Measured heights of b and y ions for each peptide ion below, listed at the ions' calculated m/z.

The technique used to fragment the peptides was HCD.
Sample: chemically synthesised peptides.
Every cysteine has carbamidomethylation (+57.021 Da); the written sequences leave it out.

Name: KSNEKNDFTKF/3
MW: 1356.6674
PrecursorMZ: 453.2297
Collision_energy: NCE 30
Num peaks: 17
166.0863 100 y1
294.1812 24 y2
395.2289 22 y3
408.6960 13 b7^2
459.2198 13 b4
514.7560 4 y8^2
532.7540 7 b9^2
542.2973 16 y4
571.7775 4 y9^2
587.3148 16 b5
596.8015 11 b10^2
615.2935 33 y10^2
657.3243 18 y5
771.3672 16 y6
816.3846 4 b7
899.4622 7 y7
1064.5007 7 b9

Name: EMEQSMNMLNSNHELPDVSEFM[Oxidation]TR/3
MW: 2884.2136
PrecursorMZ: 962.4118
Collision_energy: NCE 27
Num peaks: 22
175.1190 14 y1
261.0904 20 b2
390.1329 7 b3
518.1915 7 b4
549.2502 24 y9^2
605.2236 10 b5
699.3130 9 y5
786.3451 23 y6
839.3805 22 y14^2
885.4135 18 y7
896.4020 48 y15^2
952.9440 55 y16^2
1018.4642 32 y17^2
1075.4857 70 y18^2
1097.4932 100 y9
1141.0060 49 y19^2
1158.4825 8 b20^2
1184.5220 93 y20^2
1210.5773 12 y10
1248.5513 23 y21^2
1313.0725 27 y22^2
1339.6199 10 y11

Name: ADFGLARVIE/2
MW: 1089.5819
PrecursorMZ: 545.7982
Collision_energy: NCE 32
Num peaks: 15
148.0604 20 y1
187.0713 18 b2
261.1445 6 y2
366.1954 8 b7^2
391.1612 9 b4
452.7662 5 y8^2
516.3140 9 y4
587.3511 58 y5
700.4352 27 y6
731.3835 10 b7
757.4567 100 y7
830.4519 14 b8
904.5251 26 y8
943.5359 7 b9
1019.5520 5 y9

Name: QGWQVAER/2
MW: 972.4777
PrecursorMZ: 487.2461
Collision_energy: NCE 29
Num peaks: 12
175.1190 29 y1
186.0873 13 b2
301.6665 3 y5^2
304.1616 18 y2
372.1666 32 b3
375.1987 100 y3
394.7061 6 y6^2
474.2671 91 y4
500.2252 2 b4
602.3256 62 y5
788.4050 45 y6
845.4265 27 y7

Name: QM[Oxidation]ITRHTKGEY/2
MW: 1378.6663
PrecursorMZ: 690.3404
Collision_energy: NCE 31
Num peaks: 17
182.0812 9 y1
276.1013 23 b2
389.1853 7 b3
442.7240 9 b7^2
496.2402 56 y4
506.7715 46 b8^2
535.2822 25 b9^2
597.2878 26 y5
599.8035 100 b10^2
626.3112 9 y10^2
646.3341 12 b5
734.3468 12 y6
783.3930 19 b6
884.4407 23 b7
890.4479 19 y7
991.4955 28 y8
1104.5796 40 y9

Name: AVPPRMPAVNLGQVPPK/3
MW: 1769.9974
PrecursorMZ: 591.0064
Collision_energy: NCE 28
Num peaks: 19
147.1128 6 y1
171.1128 15 b2
244.1656 4 y2
268.1656 3 b3
341.2183 36 y3
375.2100 12 b7^2
426.7505 3 y8^2
440.2867 3 y4
517.2842 1 b10^2
568.3453 1 y5
625.3668 23 y6
652.3599 3 b6
738.4509 6 y7
749.4127 9 b7
752.4269 16 y14^2
800.9532 100 y15^2
820.4498 1 b8
852.4938 12 y8
1033.5612 1 b10

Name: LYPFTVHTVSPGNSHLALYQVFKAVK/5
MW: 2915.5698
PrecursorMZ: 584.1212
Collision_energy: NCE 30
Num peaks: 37
147.1128 40 y1
159.1128 4 y3^2
246.1812 13 y2
277.1547 100 b2
296.6945 6 y5^2
317.2183 33 y3
410.2580 4 y7^2
445.3133 19 y4
472.9503 2 y12^3
491.7896 17 y8^2
501.9609 4 y13^3
521.2758 4 b4
548.3317 4 y9^2
591.3333 63 y16^3
592.3817 79 y5
620.3440 46 y17^3
640.3923 27 y11^2
687.0493 6 y19^3
691.4501 56 y6
708.9218 17 y12^2
721.3920 12 b6
732.7357 23 y20^3
752.4377 13 y13^2
799.4410 40 y22^3
809.4592 12 y14^2
819.5087 38 y7
837.9699 19 y15^2
848.4638 23 y23^3
886.4963 67 y16^2
911.4678 21 b17^2
930.0123 79 y17^2
979.5466 17 y18^2
982.5720 35 y8
1030.0704 12 y19^2
1095.6561 21 y9
1166.6932 33 y10
1279.7772 6 y11

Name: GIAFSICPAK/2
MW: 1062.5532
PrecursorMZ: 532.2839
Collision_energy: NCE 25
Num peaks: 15
147.1128 4 y1
171.1128 53 b2
242.1499 41 b3
315.2027 19 y3
389.2183 4 b4
411.7126 10 y7^2
447.2311 12 y8^2
475.2333 16 y4
476.2504 4 b5
588.3174 16 y5
589.3344 2 b6
675.3494 77 y6
822.4178 66 y7
893.4550 100 y8
917.4550 1 b9

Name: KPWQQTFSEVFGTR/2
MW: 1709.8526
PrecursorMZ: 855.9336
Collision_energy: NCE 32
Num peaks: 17
175.1190 24 y1
226.1550 32 b2
333.1881 18 y3
480.2565 18 y4
579.3250 18 y5
668.3515 9 b5
708.3675 15 y6
743.3597 9 y12^2
791.8860 50 y13^2
795.3995 26 y7
942.4680 38 y8
1043.5156 56 y9
1132.5422 9 b9
1171.5742 68 y10
1299.6328 100 y11
1485.7122 59 y12
1582.7649 41 y13

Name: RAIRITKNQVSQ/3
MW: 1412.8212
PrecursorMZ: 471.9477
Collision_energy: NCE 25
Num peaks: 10
147.0764 38 y1
234.1084 43 y2
249.1690 1 b4^2
333.1768 1 y3
356.2348 2 b6^2
420.2823 2 b7^2
477.3038 5 b8^2
541.3331 20 b9^2
590.8673 100 b10^2
634.3833 82 b11^2

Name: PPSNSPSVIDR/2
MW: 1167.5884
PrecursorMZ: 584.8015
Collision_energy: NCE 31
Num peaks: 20
175.1190 39 y1
195.1128 5 b2
282.1448 5 b3
290.1459 2 y2
343.6952 4 y6^2
387.2112 2 y7^2
396.1878 6 b4
403.2299 5 y3
483.2198 12 b5
502.2984 1 y4
536.2751 100 y10^2
589.3304 7 y5
686.3832 57 y6
766.3730 8 b8
773.4152 19 y7
879.4570 5 b9
887.4581 24 y8
974.4902 46 y9
994.4840 27 b10
1071.5430 52 y10

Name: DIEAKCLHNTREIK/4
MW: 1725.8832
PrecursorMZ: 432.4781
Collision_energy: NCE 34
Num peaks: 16
147.1128 100 y1
229.1183 55 b2
260.1969 73 y2
361.1747 27 b9^3
380.7192 18 y6^2
433.5714 36 y10^3
449.2487 91 y7^2
457.2505 55 y11^3
500.2647 27 y12^3
505.7907 36 y8^2
585.8060 100 y9^2
646.3882 18 y5
649.8535 36 y10^2
685.3721 18 y11^2
760.4312 45 y6
897.4901 9 y7

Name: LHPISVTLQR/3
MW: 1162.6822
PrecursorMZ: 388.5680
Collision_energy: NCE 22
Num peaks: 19
175.1190 6 y1
208.6344 7 y3^2
251.1503 36 b2
259.1583 22 y4^2
274.6632 3 b5^2
303.1775 44 y2
308.6925 2 y5^2
324.1974 2 b6^2
348.2030 1 b3
374.7213 5 b7^2
416.2616 64 y3
457.2769 2 y8^2
461.2871 8 b4
517.3093 100 y4
548.3191 37 b5
616.3777 5 y5
647.3875 15 b6
703.4097 4 y6
748.4352 5 b7

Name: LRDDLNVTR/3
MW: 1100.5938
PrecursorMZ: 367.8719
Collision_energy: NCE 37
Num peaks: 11
175.1190 35 y1
193.1133 2 b3^2
250.6268 5 b4^2
270.1924 8 b2
276.1666 45 y2
375.2350 24 y3
385.2194 20 b3
489.2780 15 y4
500.2463 100 b4
613.3304 5 b5
727.3734 4 b6